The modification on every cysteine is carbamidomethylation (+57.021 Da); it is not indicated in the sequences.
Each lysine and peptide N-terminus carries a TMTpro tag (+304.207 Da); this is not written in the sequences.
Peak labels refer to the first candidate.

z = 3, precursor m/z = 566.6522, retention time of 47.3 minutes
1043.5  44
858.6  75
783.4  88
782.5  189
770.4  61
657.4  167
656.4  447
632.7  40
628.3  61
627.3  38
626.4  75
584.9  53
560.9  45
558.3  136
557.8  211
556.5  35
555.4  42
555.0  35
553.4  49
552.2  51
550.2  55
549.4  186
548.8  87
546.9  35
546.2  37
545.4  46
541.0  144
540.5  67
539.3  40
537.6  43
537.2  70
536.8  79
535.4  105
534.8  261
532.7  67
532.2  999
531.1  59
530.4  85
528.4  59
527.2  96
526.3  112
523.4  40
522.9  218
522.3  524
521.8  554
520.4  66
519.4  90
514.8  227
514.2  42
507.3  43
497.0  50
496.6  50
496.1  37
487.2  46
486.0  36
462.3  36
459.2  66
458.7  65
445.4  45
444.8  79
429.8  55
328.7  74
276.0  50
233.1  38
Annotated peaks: b3++ at 328.7, b5++ at 458.7, b2 at 519.4, y10++ at 521.8, b7++ at 536.8, y6 at 626.4, y6 isotope at 627.3, a3 at 628.3, b3 at 656.4, b3 isotope at 657.4, y8 at 782.5, y8 isotope at 783.4
Proposed sequence: TLHPYGVVSHAGR
Conf.: 0.95
PTMs: only the fixed ones; Chemical formula: C70[13C]7H121N21[15N]2O20; Precursor error: +0.8 ppm; Cleavages seen: 4 of 12; Residues the ladder does not order: T1-L2, P4-Y5, G6-V7, V8-R13

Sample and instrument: Taxon: Streptomyces formicae. Recorded for this sample: material: whole-cell biomass; medium: SFM agar; time: 5 days growth. Protein digestion was performed with trypsin. Spectra were recorded on Orbitrap Eclipse using CID fragmentation. Fragment m/z values are accurate only to about 0.5.